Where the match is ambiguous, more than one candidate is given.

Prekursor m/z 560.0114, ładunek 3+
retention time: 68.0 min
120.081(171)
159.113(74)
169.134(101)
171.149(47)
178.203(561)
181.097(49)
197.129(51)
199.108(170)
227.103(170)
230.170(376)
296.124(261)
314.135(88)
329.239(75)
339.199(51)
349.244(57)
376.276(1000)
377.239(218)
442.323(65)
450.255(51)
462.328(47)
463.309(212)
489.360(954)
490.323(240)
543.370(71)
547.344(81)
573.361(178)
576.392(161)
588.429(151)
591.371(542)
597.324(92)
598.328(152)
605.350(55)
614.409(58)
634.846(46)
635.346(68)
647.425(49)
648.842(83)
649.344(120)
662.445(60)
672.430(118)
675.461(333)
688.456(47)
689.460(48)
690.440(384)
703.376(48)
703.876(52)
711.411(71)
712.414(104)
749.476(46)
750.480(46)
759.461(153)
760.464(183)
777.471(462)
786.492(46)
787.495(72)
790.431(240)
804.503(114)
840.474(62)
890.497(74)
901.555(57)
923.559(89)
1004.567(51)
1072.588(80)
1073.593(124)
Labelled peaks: y1 at 376.28 | y2 at 489.36 | y3 at 588.43 | y4 at 675.46 | y5 at 804.50 | y6 at 901.56 | b1 at 377.24 | b2 at 490.32 | b3 at 591.37 | b4 at 690.44 | b5 at 777.47 | y5-H2O at 786.49 | b3-H2O at 573.36 | b4-H2O at 672.43 | b5-H2O at 759.46 | b8-H2O at 1072.59 | a1 at 349.24 | a2 at 462.33 | a4 at 662.45 | a5 at 749.48 | PE-CO internal at 199.11 | PE internal at 227.10 | SPE-H2O internal at 296.12 | SPE internal at 314.14 | immonium F at 120.08 | whole tag at 230.17
Sequence: [TMT6plex]-FLTVSPESVLK[TMT6plex] [very strong]
Formula: C73[13C]8H134N14[15N]2O21
Share of listed intensity explained: 64%
Bond coverage: 10 of 10
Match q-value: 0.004
Protein: Adenosine kinase (Adk, P55264)
Location: 187-197
Neutral mass: 1677.012 Da
Peptide ends: one end was not made by the enzyme

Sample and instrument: The sample was taken from Mus musculus. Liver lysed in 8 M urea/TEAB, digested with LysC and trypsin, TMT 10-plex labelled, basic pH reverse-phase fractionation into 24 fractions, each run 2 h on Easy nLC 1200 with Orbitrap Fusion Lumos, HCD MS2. Experimental condition: run type: fraction series; material: liver; genotype: Hlcs floxed; time: 24 h fasted; tmt mix: eGFP-injected control and iCre-injected Hlcs liver knockout; fraction: 12. Digested with trypsin. Mass spectrometer: Orbitrap Fusion Lumos. Fragmentation method: HCD.